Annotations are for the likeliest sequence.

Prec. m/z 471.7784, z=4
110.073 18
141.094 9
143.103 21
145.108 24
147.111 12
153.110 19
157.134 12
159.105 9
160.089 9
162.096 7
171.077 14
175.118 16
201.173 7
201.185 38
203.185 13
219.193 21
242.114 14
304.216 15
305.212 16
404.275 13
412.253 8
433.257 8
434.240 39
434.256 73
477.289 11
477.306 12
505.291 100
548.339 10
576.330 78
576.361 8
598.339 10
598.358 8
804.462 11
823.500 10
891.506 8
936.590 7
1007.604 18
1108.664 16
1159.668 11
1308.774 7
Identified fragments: y1+ +R (175.118) | y2++ +K(itraq8) (304.216) | y4+ +SE (823.500) | y4++ (412.253) | y5+ +L (936.590) | y6+ +A (1007.604) | y7+ +T (1108.664) | y8++ +S (598.358) | y9+ +L (1308.774) | b1+ +(itraq8)-E (434.256) | b2+ +A (505.291) | b3+ +A (576.330) | a2+ (477.306) | a3+ (548.339) | intact tag (305.212)
Matches:
1. (itraq8)-EAALSTALSEK(itraq8)R 99%
Mods: an iTRAQ 8-plex tag on the N-terminus and an iTRAQ 8-plex tag on K11
Formula: C67[13C]14H142N22[15N]2O26
Mass error: -4.9 ppm
Matched intensity: 52%
Bond coverage: 10 of 11
Protein's organism: Mus musculus
Neutral mass: 1883.084 Da

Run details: The sample originates from Mus musculus. Conditions of this sample: material: cultured fibroblast cells; time: 24 h treatment; medium: DMEM with 10% fetal bovine serum; mixed in run: normal NIH-3T3 and Ras-transformed NIH-3T3 cells treated with vehicle (DMSO), geldanamycin, PU-H71 or pochoxime A. Digestion protease: trypsin. Data acquired on TripleTOF 5600.